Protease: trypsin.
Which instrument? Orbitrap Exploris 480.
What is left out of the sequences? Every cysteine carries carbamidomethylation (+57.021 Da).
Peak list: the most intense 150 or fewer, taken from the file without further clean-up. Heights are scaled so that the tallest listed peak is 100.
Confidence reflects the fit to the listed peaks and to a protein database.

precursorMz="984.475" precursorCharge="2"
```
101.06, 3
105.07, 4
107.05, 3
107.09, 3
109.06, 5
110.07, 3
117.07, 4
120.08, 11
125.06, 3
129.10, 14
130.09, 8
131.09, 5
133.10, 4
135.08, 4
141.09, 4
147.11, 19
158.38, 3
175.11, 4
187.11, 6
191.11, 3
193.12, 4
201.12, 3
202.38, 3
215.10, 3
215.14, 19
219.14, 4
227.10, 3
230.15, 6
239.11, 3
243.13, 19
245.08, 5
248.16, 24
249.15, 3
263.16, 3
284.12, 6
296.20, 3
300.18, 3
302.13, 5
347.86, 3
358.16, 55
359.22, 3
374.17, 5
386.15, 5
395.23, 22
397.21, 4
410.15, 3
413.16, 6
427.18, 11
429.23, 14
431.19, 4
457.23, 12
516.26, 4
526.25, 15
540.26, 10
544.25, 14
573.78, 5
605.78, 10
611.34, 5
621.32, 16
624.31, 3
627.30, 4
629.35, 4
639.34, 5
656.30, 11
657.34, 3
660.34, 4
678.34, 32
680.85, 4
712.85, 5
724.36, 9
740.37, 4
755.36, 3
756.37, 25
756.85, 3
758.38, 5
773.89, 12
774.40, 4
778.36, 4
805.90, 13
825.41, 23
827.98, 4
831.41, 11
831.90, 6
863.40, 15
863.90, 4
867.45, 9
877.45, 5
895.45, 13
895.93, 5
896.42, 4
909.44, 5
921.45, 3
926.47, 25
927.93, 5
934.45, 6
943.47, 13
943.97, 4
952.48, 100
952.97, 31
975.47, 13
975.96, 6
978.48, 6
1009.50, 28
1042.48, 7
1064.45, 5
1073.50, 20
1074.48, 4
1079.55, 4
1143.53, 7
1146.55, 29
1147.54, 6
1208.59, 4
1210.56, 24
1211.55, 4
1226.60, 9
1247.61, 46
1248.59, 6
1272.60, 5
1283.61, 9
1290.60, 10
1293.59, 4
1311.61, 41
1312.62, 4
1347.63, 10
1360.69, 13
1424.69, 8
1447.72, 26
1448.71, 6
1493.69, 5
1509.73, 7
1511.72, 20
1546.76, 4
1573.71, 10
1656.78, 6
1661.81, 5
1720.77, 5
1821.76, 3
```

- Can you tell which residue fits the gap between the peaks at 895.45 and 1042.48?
  A difference of 147.03 is observed; it matches methionine (M) with oxidation, residue mass 147.04.

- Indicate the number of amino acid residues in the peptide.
  Its length is 17 residues.

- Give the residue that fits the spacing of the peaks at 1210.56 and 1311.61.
  Observed 101.05, residue mass 101.05, matched to threonine (T).

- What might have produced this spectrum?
  1. LEDVSITHM(ox)TFGPEFTK	near certain, 99%

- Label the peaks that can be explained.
  110.07 (imm H), 120.08 (imm F), 129.10 (y1-H2O), 130.09 (y1-NH3), 147.11 (y1), 187.11 (int VS), 201.12 (int SI), 215.10 (int DV), 215.14 (a2), 227.10 (int PE), 230.15 (y2-H2O), 239.11 (int TH), 243.13 (b2), 245.08 (int ED), 248.16 (y2), 284.12 (int GPE), 302.13 (int DVS), 358.16 (b3), 374.17 (int PEF), 386.15 (int THM(ox)), 395.23 (y3), 429.23 (a4), 457.23 (b4), 526.25 (b5-H2O), 544.25 (b5), 573.78 (y10-CH4SO^2), 605.78 (y10^2), 621.32 (y5), 629.35 (a6), 639.34 (b6-H2O), 656.30 (y11^2), 657.34 (b6), 660.34 (y6-H2O), 678.34 (y6), 680.85 (y12-CH4SO^2), 712.85 (y12^2), 724.36 (y13-CH4SO^2), 740.37 (b7-H2O), 756.37 (y13^2), 758.38 (b7), 773.89 (y14-CH4SO^2), 774.40 (y14-CH4SO^2 iso1), 778.36 (b14-H2O^2), 805.90 (y14^2), 825.41 (y7), 831.41 (y15-CH4SO^2), 863.40 (y15^2), 863.90 (y15^2 iso1), 867.45 (a8), 877.45 (b8-H2O), 895.45 (b8), 895.93 (y16-CH4SO^2), 896.42 (y16-CH4SO^2 iso1), 909.44 (y8-NH3), 926.47 (y8), 927.93 (y16^2), 952.48 (parent-CH4SO^2), 952.97 (parent-CH4SO^2 iso1), 975.47 (parent-H2O^2), 975.96 (parent-H2O^2 iso1), 978.48 (b9-CH4SO), 1009.50 (y9-CH4SO), 1042.48 (b9), 1073.50 (y9), 1143.53 (b10), 1146.55 (y10-CH4SO), 1210.56 (y10), 1226.60 (b11-CH4SO), 1247.61 (y11-CH4SO), 1272.60 (b11-H2O), 1290.60 (b11), 1293.59 (y11-H2O), 1311.61 (y11), 1312.62 (y11 iso1), 1347.63 (b12), 1360.69 (y12-CH4SO), 1424.69 (y12), 1447.72 (y13-CH4SO), 1493.69 (y13-H2O), 1509.73 (b14-CH4SO), 1511.72 (y13), 1573.71 (b14), 1656.78 (b15-CH4SO), 1661.81 (y15-CH4SO), 1720.77 (b15)

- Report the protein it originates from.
  Prohibitin-1 (PHB1, P40961), residues 167 to 183.

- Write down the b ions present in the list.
  b2, b3, b4, b5, b6, b7, b8, b9, b10, b11, b12, b14 and b15.

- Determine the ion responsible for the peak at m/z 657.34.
  You are looking at b6 at m/z 657.34, which corresponds to the first 6 residues (LEDVSI), charge 1+.